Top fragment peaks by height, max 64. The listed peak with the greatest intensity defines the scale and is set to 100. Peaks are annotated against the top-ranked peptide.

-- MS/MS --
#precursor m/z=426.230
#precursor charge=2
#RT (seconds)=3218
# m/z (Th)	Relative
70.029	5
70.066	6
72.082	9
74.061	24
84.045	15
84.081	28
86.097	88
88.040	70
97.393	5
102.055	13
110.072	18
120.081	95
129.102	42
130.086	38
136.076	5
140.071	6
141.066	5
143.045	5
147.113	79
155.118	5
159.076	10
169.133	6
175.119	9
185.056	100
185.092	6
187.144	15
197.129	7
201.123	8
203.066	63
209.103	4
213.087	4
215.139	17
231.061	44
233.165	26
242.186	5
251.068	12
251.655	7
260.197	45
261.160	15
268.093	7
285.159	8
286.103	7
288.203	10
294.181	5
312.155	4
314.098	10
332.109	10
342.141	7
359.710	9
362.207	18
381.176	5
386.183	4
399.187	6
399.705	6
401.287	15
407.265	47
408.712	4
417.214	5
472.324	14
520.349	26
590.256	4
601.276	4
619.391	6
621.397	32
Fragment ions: 120.081 [F immonium], 86.097 [L/I immonium], 147.113 [y1], 88.040 [a1], 203.066 [a2], 407.265 [y3], 260.197 [y2], 231.061 [b2], 129.102 [y1-H2O], 130.086 [y1-NH3], 621.397 [y5], 84.081 [K-NH3 immonium], 520.349 [y4], 233.165 [LF-CO internal], 74.061 [T immonium], 362.207 [TLF internal], 215.139 [TL internal], 187.144 [TL-CO internal], 261.160 [LF internal], 314.098 [b3-H2O], 332.109 [b3], 359.710 [y6-H2O++], 197.129 [TL-H2O internal], 242.186 [y2-H2O]
Best candidate: DDTLFLK (0.99)
Calculated mass: 850.4436 Da | Matched intensity: 69% | Residues the ladder does not order: none

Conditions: Species sampled: Porites lobata. Sample details: material: coral fragment; extract: host S9 post-mitochondrial protein fraction, tryptic digest. The peptides come from proteins digested with trypsin. Instrument and fragmentation method: Q Exactive, HCD.